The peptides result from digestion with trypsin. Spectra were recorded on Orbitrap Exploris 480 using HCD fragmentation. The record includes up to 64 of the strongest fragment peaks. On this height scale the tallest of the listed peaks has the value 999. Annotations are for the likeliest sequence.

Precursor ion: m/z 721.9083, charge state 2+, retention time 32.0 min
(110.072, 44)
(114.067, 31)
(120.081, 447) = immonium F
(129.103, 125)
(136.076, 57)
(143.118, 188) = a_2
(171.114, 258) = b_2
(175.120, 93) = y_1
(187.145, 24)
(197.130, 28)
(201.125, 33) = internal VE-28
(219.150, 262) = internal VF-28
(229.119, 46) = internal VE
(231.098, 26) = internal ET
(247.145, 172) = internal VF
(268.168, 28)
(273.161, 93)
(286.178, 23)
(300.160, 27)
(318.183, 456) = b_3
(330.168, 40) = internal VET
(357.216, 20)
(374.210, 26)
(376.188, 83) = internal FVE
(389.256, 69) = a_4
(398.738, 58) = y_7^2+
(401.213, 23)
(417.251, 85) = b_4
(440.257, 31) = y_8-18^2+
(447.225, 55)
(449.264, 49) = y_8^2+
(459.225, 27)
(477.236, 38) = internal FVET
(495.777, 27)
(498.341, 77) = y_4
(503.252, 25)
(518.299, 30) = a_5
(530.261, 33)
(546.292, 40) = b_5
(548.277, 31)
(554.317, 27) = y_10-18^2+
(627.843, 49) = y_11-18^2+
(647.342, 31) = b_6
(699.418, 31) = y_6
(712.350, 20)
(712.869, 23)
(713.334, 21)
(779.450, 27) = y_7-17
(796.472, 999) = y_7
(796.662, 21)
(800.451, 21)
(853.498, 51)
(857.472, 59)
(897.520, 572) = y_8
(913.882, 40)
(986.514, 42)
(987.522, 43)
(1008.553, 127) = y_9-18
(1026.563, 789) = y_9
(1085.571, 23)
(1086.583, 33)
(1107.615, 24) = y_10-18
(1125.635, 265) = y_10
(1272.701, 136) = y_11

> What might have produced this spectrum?
AVFVETPSNPLLR (confidence 99%)